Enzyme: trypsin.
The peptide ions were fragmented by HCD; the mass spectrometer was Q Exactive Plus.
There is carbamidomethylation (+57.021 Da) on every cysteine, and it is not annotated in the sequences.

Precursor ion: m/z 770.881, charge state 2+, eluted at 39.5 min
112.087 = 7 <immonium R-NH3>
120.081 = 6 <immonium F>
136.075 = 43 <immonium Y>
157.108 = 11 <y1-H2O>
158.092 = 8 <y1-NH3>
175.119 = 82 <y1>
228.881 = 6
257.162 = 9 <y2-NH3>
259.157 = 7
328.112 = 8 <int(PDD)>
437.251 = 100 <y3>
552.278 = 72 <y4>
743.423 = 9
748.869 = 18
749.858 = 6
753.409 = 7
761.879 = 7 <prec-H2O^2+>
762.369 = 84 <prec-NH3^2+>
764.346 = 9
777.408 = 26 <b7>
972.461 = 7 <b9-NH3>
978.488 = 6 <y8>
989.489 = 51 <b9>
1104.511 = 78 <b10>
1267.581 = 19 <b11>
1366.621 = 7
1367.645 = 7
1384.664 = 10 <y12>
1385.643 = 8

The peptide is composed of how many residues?
Length: 13 residues.

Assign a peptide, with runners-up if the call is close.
{"RFGAMLTPDDYVR": 0.99}